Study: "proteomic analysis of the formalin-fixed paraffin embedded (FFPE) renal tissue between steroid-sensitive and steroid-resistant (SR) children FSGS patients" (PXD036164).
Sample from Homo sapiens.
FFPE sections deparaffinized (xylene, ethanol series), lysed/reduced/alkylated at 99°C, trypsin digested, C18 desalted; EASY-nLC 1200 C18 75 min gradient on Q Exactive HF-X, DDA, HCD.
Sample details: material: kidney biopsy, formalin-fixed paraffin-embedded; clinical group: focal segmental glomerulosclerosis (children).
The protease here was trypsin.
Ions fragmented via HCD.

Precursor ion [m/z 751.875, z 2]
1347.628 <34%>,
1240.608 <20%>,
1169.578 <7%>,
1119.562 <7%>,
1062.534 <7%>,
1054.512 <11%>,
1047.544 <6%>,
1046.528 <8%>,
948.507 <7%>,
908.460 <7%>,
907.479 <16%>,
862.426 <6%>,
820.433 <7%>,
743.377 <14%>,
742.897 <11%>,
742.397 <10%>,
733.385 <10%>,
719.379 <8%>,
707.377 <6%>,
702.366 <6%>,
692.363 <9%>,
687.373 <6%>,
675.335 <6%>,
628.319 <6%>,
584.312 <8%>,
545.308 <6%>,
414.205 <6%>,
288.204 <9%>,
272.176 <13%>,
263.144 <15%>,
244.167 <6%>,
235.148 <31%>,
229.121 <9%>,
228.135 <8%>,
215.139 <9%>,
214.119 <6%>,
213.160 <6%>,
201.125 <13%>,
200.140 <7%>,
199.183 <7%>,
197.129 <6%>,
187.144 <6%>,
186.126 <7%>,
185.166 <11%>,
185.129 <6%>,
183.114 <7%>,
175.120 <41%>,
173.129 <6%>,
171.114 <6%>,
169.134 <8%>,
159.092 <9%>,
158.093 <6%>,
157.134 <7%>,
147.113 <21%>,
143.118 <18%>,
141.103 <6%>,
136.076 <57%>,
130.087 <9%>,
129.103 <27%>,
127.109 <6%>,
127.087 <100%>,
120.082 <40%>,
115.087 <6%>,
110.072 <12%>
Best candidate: YVADFSQFEQIR
Reliability: 0.99
Chemical formula: C69H99N17O21 | Matched intensity: 34% | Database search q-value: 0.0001 | Organism: Homo sapiens | Measured neutral mass: 1501.735 Da
Interpreted peaks:
imm(Y): 136.076
y(1): 175.120
imm(F): 120.082
a(2): 235.148
y(10): 1240.608
y(7): 907.479
b(2): 263.144
y(8): 1054.512
y(5): 692.363
y(2): 288.204
y(9): 1169.578
y(6): 820.433
y(4): 545.308
y(5)-NH3: 675.335
y(1)-NH3: 158.093